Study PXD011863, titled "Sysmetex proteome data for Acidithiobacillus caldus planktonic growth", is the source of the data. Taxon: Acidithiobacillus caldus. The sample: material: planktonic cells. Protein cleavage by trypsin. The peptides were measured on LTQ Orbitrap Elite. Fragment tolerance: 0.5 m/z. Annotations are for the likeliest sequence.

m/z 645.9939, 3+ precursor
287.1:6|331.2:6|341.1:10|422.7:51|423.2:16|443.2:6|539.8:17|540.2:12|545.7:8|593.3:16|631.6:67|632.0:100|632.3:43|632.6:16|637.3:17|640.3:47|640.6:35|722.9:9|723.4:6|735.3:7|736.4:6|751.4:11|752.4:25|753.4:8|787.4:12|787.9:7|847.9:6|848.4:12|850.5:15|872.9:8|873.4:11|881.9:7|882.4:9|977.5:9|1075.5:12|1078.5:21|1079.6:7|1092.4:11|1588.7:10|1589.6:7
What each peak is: 287.1 y4^2+, 331.2 y2, 422.7 y7^2+, 443.2 y3-NH3, 593.3 y10^2+, 640.3 parent-H2O^3+, 722.9 y12^2+, 735.3 b5-NH3, 752.4 b5, 753.4 b5 isotope, 787.4 y13^2+, 881.9 b14^2+, 977.5 b7, 1075.5 b8-NH3, 1092.4 b8, 1588.7 b13-NH3, 1589.6 b13-NH3 isotope
Suggested sequence: (+43.01)-YRELFPQDAAELERR (0.80) or other (0.20)